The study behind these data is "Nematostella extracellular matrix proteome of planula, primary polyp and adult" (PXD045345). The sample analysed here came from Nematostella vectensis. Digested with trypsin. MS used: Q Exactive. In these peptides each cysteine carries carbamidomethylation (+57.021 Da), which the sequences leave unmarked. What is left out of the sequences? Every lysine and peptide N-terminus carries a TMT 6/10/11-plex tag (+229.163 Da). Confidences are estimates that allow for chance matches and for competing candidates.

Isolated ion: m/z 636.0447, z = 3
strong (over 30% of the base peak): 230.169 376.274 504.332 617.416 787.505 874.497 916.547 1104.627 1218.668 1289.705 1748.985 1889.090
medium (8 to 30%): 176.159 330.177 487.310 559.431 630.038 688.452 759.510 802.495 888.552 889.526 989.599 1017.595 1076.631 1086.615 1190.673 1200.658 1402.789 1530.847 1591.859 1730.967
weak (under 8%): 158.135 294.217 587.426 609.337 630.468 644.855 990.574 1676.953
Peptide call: KAEETSNALQK (secure)
Elemental formula: C74[13C]12H147N18[15N]3O26; Monoisotopic mass: 1905.1140 Da; Precursor error: -0.9 ppm; Share of listed intensity explained: 76%; Bond coverage: 9 of 10; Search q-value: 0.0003; Organism: Nematostella vectensis; Precursor neutral mass: 1905.112 Da
Marked peaks: y1 at 376.274; y2 at 504.332; y3 at 617.416; y4 at 688.452; y5 at 802.495; y6 at 889.526; y7 at 990.574; b1 at 587.426; b1^2+ at 294.217; b3 at 787.505; b4 at 916.547; b5 at 1017.595; b6 at 1104.627; b7 at 1218.668; b8 at 1289.705; b9 at 1402.789; b10 at 1530.847; y2-NH3 at 487.310; b6-H2O at 1086.615; b7-H2O at 1200.658; a1 at 559.431; a2 at 630.468; a3 at 759.510; a4 at 888.552; a5 at 989.599; a6 at 1076.631; a7 at 1190.673; prec-H2O^3+ at 630.038; intact tag at 230.169